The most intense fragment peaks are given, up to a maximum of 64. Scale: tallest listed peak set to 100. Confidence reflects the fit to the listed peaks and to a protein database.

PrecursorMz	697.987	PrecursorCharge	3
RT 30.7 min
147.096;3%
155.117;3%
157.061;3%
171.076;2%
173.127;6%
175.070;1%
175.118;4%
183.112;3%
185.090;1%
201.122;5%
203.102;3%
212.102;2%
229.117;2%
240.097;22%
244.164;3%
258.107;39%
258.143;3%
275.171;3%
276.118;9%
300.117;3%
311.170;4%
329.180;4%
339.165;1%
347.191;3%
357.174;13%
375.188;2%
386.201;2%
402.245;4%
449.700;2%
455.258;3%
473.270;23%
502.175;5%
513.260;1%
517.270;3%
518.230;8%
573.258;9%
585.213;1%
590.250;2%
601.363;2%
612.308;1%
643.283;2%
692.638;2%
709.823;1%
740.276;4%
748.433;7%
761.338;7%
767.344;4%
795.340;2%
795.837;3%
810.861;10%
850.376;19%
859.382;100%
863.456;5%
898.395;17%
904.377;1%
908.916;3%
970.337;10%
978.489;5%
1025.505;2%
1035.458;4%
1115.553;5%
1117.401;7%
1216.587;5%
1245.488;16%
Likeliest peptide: SSTVPSDSDTHDDFKPTQK (99%)
Mods: none; Elemental formula: C87H134N24O36; Monoisotopic mass: 2090.9393 Da; Matched intensity: 66%; Bond coverage: 15 of 18; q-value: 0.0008; Residues the ladder does not order: P16-T17, Q18-K19
Peak labels:
859.382 → y15++
258.107 → b3-H2O
473.270 → y4
850.376 → y15-H2O++
357.174 → b4-H2O
810.861 → y14++
276.118 → b3
748.433 → y6
761.338 → b8
173.127 → internal-TV-CO
978.489 → y8
201.122 → internal-TV
502.175 → internal-PSDSD
1216.587 → y10
1115.553 → y9
863.456 → y7
767.344 → y13++
455.258 → y4-H2O
347.191 → a4
300.117 → internal-PSD
183.112 → internal-TV-H2O
275.171 → y2
908.916 → y16++
258.143 → y2-NH3
157.061 → b2-H2O
375.188 → b4
601.363 → y5
709.823 → y12++
175.070 → b2
185.090 → internal-PS

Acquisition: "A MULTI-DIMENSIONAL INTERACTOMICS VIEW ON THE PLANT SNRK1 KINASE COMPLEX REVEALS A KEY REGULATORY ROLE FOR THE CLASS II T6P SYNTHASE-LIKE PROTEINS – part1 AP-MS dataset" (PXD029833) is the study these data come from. Material from Arabidopsis thaliana was analysed. GSrhino tag affinity purification on IgG magnetic beads from total protein extracts (some with DSP cross-linking or digitonin, or TAP), on-bead or in-solution Trypsin/Lys-C digestion, label-free LC-MS/MS on LTQ Orbitrap Velos or Q Exactive. The peptides result from digestion with trypsin.